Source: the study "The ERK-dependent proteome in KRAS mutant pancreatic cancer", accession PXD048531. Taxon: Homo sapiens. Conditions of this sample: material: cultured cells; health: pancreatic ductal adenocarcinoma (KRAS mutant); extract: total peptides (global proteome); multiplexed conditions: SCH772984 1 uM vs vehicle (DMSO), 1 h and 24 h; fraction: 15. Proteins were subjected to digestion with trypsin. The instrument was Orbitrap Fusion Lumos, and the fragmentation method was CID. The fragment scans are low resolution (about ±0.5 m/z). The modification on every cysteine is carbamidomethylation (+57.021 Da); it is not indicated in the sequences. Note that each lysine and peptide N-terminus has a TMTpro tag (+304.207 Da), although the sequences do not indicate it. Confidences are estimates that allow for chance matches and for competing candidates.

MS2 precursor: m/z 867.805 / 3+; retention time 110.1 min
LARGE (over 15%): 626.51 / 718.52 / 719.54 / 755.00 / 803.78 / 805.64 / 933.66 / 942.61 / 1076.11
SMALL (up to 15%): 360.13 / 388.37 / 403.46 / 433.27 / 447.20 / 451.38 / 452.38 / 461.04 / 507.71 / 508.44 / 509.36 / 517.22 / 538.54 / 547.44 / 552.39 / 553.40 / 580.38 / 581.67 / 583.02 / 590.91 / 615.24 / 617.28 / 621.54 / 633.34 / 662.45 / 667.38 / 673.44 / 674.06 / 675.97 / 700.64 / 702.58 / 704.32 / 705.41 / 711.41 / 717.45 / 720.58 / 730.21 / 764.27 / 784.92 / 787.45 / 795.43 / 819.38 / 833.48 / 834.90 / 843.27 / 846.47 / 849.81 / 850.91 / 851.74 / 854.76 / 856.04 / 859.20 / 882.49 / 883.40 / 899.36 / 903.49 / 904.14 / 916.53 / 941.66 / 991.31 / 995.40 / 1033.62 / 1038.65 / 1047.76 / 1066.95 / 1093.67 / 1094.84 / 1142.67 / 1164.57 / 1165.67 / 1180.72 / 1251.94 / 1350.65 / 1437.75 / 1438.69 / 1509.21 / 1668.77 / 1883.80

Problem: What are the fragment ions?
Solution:
451.38 y1
452.38 y1 M+1
508.44 y2
509.36 y2 M+1
547.44 y7++
583.02 y8++
590.91 b8++
626.51 b9++
633.34 b3
675.97 y9++
700.64 y4-H2O
711.41 y10++
718.52 y4
755.00 b11++
805.64 y5
833.48 b5
834.90 b12++
933.66 y6
942.61 b14++
1033.62 b7
1047.76 b16++
1076.11 b17++ or y17-H2O++
1093.67 y7
1094.84 y7 M+1
1164.57 y8
1165.67 y8 M+1
1180.72 b8
1251.94 b9
1437.75 b10
1438.69 b10 M+1

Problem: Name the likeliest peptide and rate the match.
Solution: QSLAESLFAWACQSPLGK, probability 0.99

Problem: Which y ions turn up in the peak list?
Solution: y1, y2, y4, y5, y6, y7, y8, y9 and y10.